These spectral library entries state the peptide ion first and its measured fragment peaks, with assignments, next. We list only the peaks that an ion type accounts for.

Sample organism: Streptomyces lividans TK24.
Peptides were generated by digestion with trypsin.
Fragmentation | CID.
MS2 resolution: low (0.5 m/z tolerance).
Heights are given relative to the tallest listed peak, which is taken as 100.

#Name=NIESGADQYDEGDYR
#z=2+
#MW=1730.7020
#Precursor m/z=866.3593
m/z | 相対強度 | 帰属
----- | ----- | -----
444.31 | 8 | b4
483.39 | 7 | b5-18
510.33 | 40 | y4
511.28 | 6 | y4 13C
554.33 | 8 | b6-18
555.32 | 12 | b6-17
621.41 | 6 | y5-18
639.32 | 55 | y5
640.20 | 9 | y5 13C
669.34 | 10 | b7-18
687.33 | 20 | b7
753.03 | 24 | y13(2+)
754.34 | 91 | y6
755.36 | 23 | y6 13C
809.46 | 6 | y14(2+)
815.36 | 19 | b8
917.40 | 100 | y7
918.37 | 31 | y7 13C
960.45 | 8 | b9-18
961.46 | 12 | b9-17
978.45 | 26 | b9
979.61 | 9 | b9 13C
1028.43 | 12 | y8-17
1029.49 | 6 | y8-17 13C
1045.51 | 50 | y8
1046.49 | 15 | y8 13C
1093.51 | 24 | b10
1094.46 | 7 | b10 13C
1143.55 | 6 | y9-17
1160.53 | 90 | y9
1161.56 | 34 | y9 13C
1205.55 | 9 | b11-17
1222.55 | 14 | b11
1223.74 | 7 | b11 13C
1231.54 | 27 | y10
1232.48 | 13 | y10 13C
1288.63 | 56 | y11
1289.66 | 18 | y11 13C
1357.64 | 12 | y12-18
1358.70 | 9 | y12-18 13C
1375.67 | 84 | y12
1376.73 | 40 | y12 13C
1394.69 | 22 | b13
1395.64 | 9 | b13 13C
1486.70 | 8 | y13-18
1487.67 | 9 | y13-17
1504.71 | 42 | y13
1505.74 | 22 | y13 13C
Posterior probability: 99%

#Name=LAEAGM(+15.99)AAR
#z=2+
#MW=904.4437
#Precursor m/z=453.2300
m/z | 相対強度 | 帰属
----- | ----- | -----
157.15 | 21 | a2 or y1-18
185.05 | 41 | b2
246.07 | 14 | y2
317.31 | 8 | y3
444.50 | 12 | precursor-18(2+)
521.35 | 100 | y5
522.41 | 11 | y5 13C
592.43 | 64 | y6
704.25 | 7 | y7-17
721.35 | 89 | y7
722.43 | 24 | y7 13C
731.51 | 7 | b8
792.54 | 9 | y8
793.55 | 4 | y8 13C
Posterior probability: 99%

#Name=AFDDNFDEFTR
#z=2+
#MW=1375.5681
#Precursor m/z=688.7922
m/z | 相対強度 | 帰属
----- | ----- | -----
276.11 | 11 | y2
334.41 | 18 | b3 or y5(2+)
423.60 | 21 | y3
431.36 | 13 | b4-18
449.36 | 8 | b4
546.27 | 40 | b5-17
563.47 | 17 | b5
667.33 | 100 | y5
668.50 | 29 | y5 13C
710.39 | 13 | b6
814.45 | 31 | y6
825.47 | 12 | b7
928.55 | 22 | y7
929.70 | 10 | y7 13C
954.40 | 10 | b8
1101.41 | 8 | b9
1158.60 | 32 | y9
Posterior probability: 99%

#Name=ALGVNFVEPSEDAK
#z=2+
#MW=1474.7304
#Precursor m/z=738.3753
m/z | 相対強度 | 帰属
----- | ----- | -----
574.52 | 7 | a6
585.45 | 16 | b6-17
646.43 | 100 | y6
647.30 | 14 | y6 13C
684.49 | 14 | b7-17
701.44 | 12 | b7
757.36 | 7 | y7-18
775.49 | 60 | y7
813.59 | 13 | b8-17
814.52 | 8 | b8-17 13C
830.58 | 22 | b8
831.67 | 6 | b8 13C
874.36 | 56 | y8
875.55 | 20 | y8 13C
1021.63 | 27 | y9
1022.56 | 6 | y9 13C
1135.54 | 58 | y10
1136.49 | 17 | y10 13C
1143.60 | 5 | b11
1258.61 | 7 | b12
1291.79 | 9 | y12
1312.87 | 4 | b13-17
Posterior probability: 99%

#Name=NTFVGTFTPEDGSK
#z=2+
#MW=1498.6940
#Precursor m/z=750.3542
m/z | 相対強度 | 帰属
----- | ----- | -----
363.50 | 40 | b3
434.47 | 6 | a4
444.52 | 17 | b4-18
462.46 | 15 | b4
602.50 | 12 | b6-18
632.50 | 59 | y6
633.50 | 7 | y6 13C
693.66 | 6 | y13(2+)
733.36 | 100 | y7
734.29 | 10 | y7 13C
741.62 | 8 | precursor-18(2+)
850.38 | 13 | b8-18
851.57 | 14 | b8-17
880.56 | 23 | y8
981.57 | 17 | y9
982.64 | 9 | y9 13C
1020.51 | 23 | y10-18
1038.49 | 73 | y10
1039.56 | 42 | y10 13C
1119.65 | 10 | y11-18
1137.70 | 45 | y11
1138.81 | 23 | y11 13C
Posterior probability: 99%